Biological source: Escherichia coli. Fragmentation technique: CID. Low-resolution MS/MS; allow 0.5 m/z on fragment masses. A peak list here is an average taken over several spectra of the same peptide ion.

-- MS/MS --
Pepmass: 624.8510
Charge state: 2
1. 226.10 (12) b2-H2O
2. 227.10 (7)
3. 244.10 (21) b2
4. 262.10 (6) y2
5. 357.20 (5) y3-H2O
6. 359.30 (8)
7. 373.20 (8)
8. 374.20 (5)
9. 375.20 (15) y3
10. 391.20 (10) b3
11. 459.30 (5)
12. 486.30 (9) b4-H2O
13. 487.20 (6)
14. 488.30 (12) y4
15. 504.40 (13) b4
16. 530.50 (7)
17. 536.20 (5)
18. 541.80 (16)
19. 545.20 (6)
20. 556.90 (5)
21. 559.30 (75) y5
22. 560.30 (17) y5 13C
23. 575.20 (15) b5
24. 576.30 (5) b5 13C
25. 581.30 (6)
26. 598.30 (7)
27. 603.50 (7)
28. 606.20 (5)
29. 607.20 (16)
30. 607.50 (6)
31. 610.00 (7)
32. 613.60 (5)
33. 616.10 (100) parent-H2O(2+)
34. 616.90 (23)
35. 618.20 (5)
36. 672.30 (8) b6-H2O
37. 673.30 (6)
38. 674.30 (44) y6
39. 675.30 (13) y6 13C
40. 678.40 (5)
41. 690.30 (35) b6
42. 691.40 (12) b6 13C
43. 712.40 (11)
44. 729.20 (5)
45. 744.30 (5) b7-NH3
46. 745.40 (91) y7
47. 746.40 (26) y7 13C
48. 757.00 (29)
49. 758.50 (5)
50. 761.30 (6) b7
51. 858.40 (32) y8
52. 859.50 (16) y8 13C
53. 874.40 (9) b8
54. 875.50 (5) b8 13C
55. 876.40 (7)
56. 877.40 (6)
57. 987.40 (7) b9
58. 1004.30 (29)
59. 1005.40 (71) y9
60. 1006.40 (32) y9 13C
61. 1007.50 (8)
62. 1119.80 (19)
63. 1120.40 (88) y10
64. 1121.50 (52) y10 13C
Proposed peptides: {"KDFIADAILSR": "confident, 99%"}
Mods: none | Formula: C56H93N15O17 | Backbone bonds with an ion: 9 of 10 | Species: Escherichia coli